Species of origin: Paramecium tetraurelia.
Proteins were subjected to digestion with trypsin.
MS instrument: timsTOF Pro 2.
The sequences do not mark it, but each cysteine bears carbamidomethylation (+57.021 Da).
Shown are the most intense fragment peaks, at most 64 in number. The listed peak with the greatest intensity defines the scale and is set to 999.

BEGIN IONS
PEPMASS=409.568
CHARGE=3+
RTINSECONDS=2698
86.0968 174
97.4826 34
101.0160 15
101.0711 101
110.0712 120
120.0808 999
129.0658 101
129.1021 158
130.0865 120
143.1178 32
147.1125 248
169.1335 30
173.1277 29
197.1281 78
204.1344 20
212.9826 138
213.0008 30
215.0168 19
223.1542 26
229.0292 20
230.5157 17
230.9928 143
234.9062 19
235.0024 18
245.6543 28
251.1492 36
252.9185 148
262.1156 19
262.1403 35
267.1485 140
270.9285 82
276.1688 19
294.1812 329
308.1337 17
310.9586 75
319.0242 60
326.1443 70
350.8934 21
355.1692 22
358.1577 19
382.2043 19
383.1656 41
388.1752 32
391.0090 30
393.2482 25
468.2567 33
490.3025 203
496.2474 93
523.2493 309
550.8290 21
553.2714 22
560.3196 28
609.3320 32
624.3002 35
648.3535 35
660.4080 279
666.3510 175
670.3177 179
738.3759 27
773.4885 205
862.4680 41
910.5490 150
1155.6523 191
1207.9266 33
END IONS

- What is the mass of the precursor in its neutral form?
  1225.682 Da [(m/z − 1.00728) × 3].

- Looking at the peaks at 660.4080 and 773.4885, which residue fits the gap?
  Delta = 113.0805; match: leucine or isoleucine (L/I) (residue mass 113.0841).

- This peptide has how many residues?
  Its length is 12 residues.

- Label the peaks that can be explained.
  y1 +K (147.1125), y2 +F (294.1812), y3 +V (393.2482), y3(2+) (197.1281), y4 +P (490.3025), y4(2+) (245.6543), y6 +GL (660.4080), y7 +L (773.4885), y8 +H (910.5490), y11 +GST (1155.6523), b2 +AG (129.0658), b7 (624.3002), y1-H2O (129.1021), y1-NH3 (130.0865), y2-H2O (276.1688), a2 (101.0711), internal-HL-CO (223.1542), internal-HL (251.1492), internal-STH-H2O (308.1337), internal-STH (326.1443), internal-GSTH (383.1656), L/I immonium (86.0968), H immonium (110.0712), F immonium (120.0808)

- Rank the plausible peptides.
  {"AGSTHLGLPVFK": 0.99}